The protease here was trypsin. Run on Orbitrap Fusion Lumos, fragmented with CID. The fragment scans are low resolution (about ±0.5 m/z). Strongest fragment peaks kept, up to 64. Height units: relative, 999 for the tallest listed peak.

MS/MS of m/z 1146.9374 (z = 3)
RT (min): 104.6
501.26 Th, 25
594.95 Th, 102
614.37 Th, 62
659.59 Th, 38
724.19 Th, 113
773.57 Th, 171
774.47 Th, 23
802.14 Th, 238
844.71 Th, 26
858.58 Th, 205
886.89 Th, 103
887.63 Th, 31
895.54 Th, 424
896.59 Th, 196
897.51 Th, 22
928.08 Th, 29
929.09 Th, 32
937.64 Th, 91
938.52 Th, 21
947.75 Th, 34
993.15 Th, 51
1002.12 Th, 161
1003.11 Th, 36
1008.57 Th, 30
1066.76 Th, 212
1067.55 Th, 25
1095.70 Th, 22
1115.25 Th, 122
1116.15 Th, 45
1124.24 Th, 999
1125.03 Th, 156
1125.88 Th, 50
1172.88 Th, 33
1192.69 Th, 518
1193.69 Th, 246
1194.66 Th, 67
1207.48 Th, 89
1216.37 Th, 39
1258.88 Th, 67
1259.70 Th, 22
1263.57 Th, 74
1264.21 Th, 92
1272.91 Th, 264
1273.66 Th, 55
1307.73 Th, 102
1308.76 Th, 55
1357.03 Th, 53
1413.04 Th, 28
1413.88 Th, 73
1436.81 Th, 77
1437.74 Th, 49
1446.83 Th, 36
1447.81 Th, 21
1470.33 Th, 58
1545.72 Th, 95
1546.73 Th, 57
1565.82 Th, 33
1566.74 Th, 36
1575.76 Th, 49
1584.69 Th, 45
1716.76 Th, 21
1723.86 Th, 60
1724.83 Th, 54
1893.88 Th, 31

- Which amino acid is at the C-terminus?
  R, that is, arginine.

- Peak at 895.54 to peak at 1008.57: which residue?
  Gap of 113.03 observed, consistent with residue mass 113.08 for leucine or isoleucine (L/I).

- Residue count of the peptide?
  Number of residues: 27.

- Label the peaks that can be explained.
  - y4, 501.26
- y5, 614.37
- y8, 895.54
- y9, 1008.57
- y10, 1095.70
- y11, 1192.69
- y12, 1307.73
- y13, 1436.81
- y14, 1565.82
- y16, 1723.86
- y18, 1893.88
- y18^2+, 947.75
- b6^2+, 594.95
- b7^2+, 659.59
- b8, 1446.83
- b8^2+, 724.19
- b9, 1545.72
- b9^2+, 773.57
- b10^2+, 802.14
- b11^2+, 858.58
- b12^2+, 886.89
- b13^2+, 937.64
- b14^2+, 1002.12
- b15^2+, 1066.76
- b16^2+, 1124.24
- b17^2+, 1172.88
- b18^2+, 1216.37
- b19^2+, 1272.91
- b14-18^2+, 993.15
- b16-18^2+, 1115.25
- b18-18^2+ or b18-17^2+, 1207.48
- y8 M+1, 896.59
- y11 M+1, 1193.69
- y12 M+1, 1308.76
- y13 M+1, 1437.74
- b8 M+1, 1447.81
- b9 M+1, 1546.73
- y14 M+1, 1566.74
- y16 M+1, 1724.83

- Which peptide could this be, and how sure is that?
  [TMT6plex]-K[TMT6plex]TQEQDEEVGLGTEEDPSLPALLTQPR (confidence 0.99)

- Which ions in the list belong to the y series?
  y4, y5, y8, y9, y10, y11, y12, y13, y14, y16 and y18.